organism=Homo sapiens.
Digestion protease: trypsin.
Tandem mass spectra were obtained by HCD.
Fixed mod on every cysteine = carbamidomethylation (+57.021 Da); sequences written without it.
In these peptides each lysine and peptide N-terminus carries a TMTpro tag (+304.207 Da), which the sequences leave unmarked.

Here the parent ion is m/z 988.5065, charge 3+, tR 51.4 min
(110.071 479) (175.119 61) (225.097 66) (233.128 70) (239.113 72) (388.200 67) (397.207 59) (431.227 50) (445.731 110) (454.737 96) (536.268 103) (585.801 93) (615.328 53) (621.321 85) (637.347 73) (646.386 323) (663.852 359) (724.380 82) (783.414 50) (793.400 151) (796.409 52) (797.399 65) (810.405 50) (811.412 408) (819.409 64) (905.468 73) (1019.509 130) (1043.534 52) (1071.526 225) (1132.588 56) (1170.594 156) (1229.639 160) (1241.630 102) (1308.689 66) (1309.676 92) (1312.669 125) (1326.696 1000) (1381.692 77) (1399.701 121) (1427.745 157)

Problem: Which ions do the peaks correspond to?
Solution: y1 at 175.119, y6 at 646.386, y9 at 905.468, y10 at 1019.509, y11 at 1132.588, y12 at 1229.639, y12++ at 615.328, y13 at 1326.696, y13++ at 663.852, y14 at 1427.745, b4 at 637.347, b5 at 724.380, b6 at 811.412, b8 at 1071.526, b9 at 1170.594, b10 at 1241.630, b11 at 1312.669, b12 at 1399.701, b14++ at 819.409, y13-H2O at 1308.689, y13-NH3 at 1309.676, b6-H2O at 793.400, b12-H2O at 1381.692, b14-H2O++ at 810.405, a6 at 783.414, a8 at 1043.534, int. SH at 225.097, int. HT at 239.113, int. PYVA at 431.227, imm(H) at 110.071

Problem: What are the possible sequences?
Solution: GSTSSSPYVAASHTPPINGSDSILGTR (confident, 99%)

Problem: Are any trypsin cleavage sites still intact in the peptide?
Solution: None present.